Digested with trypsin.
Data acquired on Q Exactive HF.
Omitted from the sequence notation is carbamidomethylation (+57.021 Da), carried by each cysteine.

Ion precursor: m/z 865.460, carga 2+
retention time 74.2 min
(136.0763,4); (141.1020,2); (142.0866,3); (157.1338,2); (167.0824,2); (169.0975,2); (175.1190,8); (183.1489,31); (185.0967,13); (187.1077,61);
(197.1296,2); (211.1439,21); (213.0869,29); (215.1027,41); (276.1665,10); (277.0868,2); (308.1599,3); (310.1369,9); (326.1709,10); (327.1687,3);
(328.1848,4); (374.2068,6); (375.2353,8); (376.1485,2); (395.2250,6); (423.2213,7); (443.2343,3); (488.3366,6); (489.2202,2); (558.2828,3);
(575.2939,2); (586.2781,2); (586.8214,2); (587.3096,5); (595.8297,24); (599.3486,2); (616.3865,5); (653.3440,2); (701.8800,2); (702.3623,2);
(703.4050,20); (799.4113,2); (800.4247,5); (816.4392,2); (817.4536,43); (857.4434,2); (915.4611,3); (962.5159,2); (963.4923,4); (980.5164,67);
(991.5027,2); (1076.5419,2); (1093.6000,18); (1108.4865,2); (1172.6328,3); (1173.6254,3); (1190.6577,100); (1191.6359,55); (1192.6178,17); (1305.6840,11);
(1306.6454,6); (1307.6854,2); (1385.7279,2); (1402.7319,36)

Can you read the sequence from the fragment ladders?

Charge 2+ and m/z 865.460 put the neutral mass of the precursor at 1728.905 Da.

Reading the y ions from the C-terminus, with water plus a proton (19.018) as the start:
y1 175.1190: +156.1012 = R
y2 276.1665: +101.0475 = T
y3 375.2353: +99.0688 = V
y ion 703.4050: +328.1697 = a gap, left open
y ion 817.4536: +114.0486 = N
y ion 980.5164: +163.0628 = Y
y ion 1093.6000: +113.0836 = L/I
y ion 1190.6577: +97.0577 = P
y ion 1305.6840: +115.0263 = D
y ion 1402.7319: +97.0479 = P
From the last y ion to the intact peptide (MH+): 327.18 = a gap, left open

The b-ion series, read from the N-terminus, with a start of 1.007 (one proton):
b2 215.1027: +214.0954 = possibly D + V
b3 328.1848: +113.0821 = L/I

The steps fix <gap 214.0954>LPDPLYN<gap 328.1697>VTR, where a mass stands for residues that they leave open. Mass does not tell L from I, so L stands for either.

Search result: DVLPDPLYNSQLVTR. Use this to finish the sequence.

214.0954 Da is DV, whose residues add up to 214.095.
328.1697 Da is SQL, whose residues add up to 328.175.
Its calculated mass is 1728.905 Da, and the precursor gives 1728.905.

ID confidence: confident
Ions assigned:
m/z 136.08: imm Y
m/z 175.12: y1
m/z 183.15: int. LP-CO
m/z 187.11: a2
m/z 211.14: int. LP
m/z 213.09: int. PD
m/z 215.10: b2
m/z 276.17: y2
m/z 326.17: int. LPD
m/z 328.18: b3
m/z 374.21: int. PLY
m/z 375.24: y3
m/z 423.22: int. LPDP
m/z 586.82: y10-H2O++
m/z 595.83: y10++
m/z 599.35: y5-NH3
m/z 653.34: y11++
m/z 703.41: y6
m/z 800.42: y7-NH3
m/z 817.45: y7
m/z 963.49: y8-NH3
m/z 980.52: y8
m/z 1093.60: y9
m/z 1172.63: y10-H2O
m/z 1173.63: y10-NH3
m/z 1190.66: y10
m/z 1305.68: y11
m/z 1402.73: y12